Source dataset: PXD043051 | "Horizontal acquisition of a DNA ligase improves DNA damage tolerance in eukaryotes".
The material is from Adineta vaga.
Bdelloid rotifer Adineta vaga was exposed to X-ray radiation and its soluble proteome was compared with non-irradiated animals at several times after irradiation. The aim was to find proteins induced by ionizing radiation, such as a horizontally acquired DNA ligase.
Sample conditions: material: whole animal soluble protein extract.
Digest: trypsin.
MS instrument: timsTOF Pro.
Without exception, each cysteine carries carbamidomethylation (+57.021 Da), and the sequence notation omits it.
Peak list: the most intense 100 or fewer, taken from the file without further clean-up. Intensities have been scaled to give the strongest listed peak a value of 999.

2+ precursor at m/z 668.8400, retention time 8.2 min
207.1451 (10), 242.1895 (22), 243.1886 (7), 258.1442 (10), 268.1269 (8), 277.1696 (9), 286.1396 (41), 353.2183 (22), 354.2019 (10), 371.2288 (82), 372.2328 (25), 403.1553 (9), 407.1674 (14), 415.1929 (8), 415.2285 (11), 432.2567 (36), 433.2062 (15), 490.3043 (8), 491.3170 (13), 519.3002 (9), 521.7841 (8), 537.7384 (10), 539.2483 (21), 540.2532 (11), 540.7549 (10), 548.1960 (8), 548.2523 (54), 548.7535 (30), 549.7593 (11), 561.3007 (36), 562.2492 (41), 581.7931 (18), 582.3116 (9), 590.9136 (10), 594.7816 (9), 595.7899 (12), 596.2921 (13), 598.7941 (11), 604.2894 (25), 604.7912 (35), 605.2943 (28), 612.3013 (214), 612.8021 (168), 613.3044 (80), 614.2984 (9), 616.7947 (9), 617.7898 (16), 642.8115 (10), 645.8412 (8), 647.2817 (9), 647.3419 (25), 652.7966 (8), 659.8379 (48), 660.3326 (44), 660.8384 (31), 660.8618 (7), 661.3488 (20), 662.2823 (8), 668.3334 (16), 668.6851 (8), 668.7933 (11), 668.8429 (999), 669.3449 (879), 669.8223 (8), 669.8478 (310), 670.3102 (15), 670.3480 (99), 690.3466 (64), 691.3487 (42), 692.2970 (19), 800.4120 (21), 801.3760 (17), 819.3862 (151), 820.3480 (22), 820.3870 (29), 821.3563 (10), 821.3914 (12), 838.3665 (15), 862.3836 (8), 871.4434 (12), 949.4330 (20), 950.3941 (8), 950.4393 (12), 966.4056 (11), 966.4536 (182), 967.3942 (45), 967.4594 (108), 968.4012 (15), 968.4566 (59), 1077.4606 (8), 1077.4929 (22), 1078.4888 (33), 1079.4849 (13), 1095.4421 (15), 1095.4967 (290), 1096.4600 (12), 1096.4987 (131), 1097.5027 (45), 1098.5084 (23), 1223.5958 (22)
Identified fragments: y3 +REK 432.2567 | y4 +E 561.3007 | y5 +E 690.3466 | y6 +E 819.3862 | y7 +F 966.4536 | y8 +E 1095.4967 | y8^2 548.2523 | y9 +K 1223.5958 | y9^2 612.3013 | b2 +LK 242.1895 | b3 +E 371.2288 | b5 +FE 647.3419 | b9^2 595.7899 | y2-H2O 258.1442 | y3-NH3 415.2285 | y6-H2O 801.3760 | y7-NH3 949.4330 | y8-H2O 1077.4929 | y8-H2O^2 539.2483 | b3-H2O 353.2183 | b3-NH3 354.2019 | precursor-H2O^2 659.8379 | precursor^2 668.8429 | internal EER 415.1929 | b3+i 372.2328 | y8^2+i 548.7535 | b9^2+i 596.2921 | y9^2+i 612.8021 | y9^2+2i 613.3044 | precursor^2+i 669.3449 | precursor^2+2i 669.8478 | precursor^2+3i 670.3480 | y5+i 691.3487 | y6+i 820.3870 | y6+2i 821.3914 | y7-NH3+i 950.4393 | y7+i 967.4594 | y7+2i 968.4566 | y8+i 1096.4987 | y8+2i 1097.5027 | y8+3i 1098.5084
Candidate: LKEFEEEREK
Estimated confidence: 99%
Modifications: none
Formula: C58H93N15O21
Calculated mass: 1335.6670 Da
Stretches of unproven order: R8-E9